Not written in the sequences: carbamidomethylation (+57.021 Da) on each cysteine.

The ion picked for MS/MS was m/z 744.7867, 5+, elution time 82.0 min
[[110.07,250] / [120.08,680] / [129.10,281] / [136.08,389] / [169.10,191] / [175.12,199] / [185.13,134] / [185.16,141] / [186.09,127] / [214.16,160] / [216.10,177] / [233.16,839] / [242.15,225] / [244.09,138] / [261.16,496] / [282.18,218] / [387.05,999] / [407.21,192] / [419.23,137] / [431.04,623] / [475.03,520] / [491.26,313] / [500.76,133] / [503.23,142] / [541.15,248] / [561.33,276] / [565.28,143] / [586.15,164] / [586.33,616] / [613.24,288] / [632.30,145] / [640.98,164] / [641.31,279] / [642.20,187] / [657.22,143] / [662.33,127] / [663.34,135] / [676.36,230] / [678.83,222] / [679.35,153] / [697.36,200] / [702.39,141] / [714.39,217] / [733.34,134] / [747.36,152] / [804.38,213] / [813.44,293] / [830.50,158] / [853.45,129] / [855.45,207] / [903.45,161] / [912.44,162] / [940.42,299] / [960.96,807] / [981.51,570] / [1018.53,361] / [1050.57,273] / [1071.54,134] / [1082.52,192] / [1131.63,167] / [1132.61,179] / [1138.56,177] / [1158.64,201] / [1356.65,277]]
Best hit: FLVDSYNKPVPAILEIPSKDHPYDPAHDSVLSR, 90%
Mods: none
Elemental formula: C170H259N43O51
Theoretical neutral mass: 3718.8995 Da
Precursor mass error: -0.6 ppm
Matched intensity: 43%
Protein match: V-type proton ATPase subunit F (VHA-F, Q9ZQX4)
Location: 83-115
Neutral mass: 3718.897 Da
Peak assignments:
[[110.07,250] "imm H" / [120.08,680] "imm F" / [129.10,281] "none" / [136.08,389] "imm Y" / [169.10,191] "none" / [175.12,199] "y(1)" / [185.13,134] "none" / [185.16,141] "none" / [186.09,127] "none" / [214.16,160] "none" / [216.10,177] "none" / [233.16,839] "a(2)" / [242.15,225] "none" / [244.09,138] "none" / [261.16,496] "b(2)" / [282.18,218] "int PAI" / [387.05,999] "none" / [407.21,192] "y(7)^2+" / [419.23,137] "none" / [431.04,623] "none" / [475.03,520] "none" / [491.26,313] "y(9)^2+" / [500.76,133] "none" / [503.23,142] "none" / [541.15,248] "none" / [561.33,276] "y(5)" / [565.28,143] "int PSKDH" / [586.15,164] "none" / [586.33,616] "none" / [613.24,288] "none" / [632.30,145] "none" / [640.98,164] "y(17)^3+" / [641.31,279] "y(17)^3+ M+1" / [642.20,187] "none" / [657.22,143] "none" / [662.33,127] "int PSKDHP" / [663.34,135] "none" / [676.36,230] "y(6)" / [678.83,222] "y(12)^2+" / [679.35,153] "none" / [697.36,200] "none" / [702.39,141] "none" / [714.39,217] "b(13)-NH3^2+" / [733.34,134] "none" / [747.36,152] "y(13)^2+" / [804.38,213] "none" / [813.44,293] "none" / [830.50,158] "none" / [853.45,129] "none" / [855.45,207] "none" / [903.45,161] "none" / [912.44,162] "y(16)^2+" / [940.42,299] "none" / [960.96,807] "y(17)^2+" / [981.51,570] "y(9)" / [1018.53,361] "none" / [1050.57,273] "none" / [1071.54,134] "none" / [1082.52,192] "none" / [1131.63,167] "none" / [1132.61,179] "none" / [1138.56,177] "y(20)^2+" / [1158.64,201] "none" / [1356.65,277] "y(12)"]

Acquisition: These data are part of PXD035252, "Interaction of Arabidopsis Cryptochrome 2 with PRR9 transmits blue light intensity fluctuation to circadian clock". Taxon: Arabidopsis thaliana. Sample details: genotype: PRR9:PRR9-GFP transgenic; material: seedlings; treatment: blue light 40 µmol m-2 s-1; time: 5 h blue light from ZT0 (ZT5); medium: MS medium with 3% sucrose; extract: GFP-Trap immunoprecipitation of PRR9-GFP, on-bead trypsin digest. The digest was prepared with trypsin. Mass spectrometer Orbitrap Fusion Lumos, fragmentation HCD.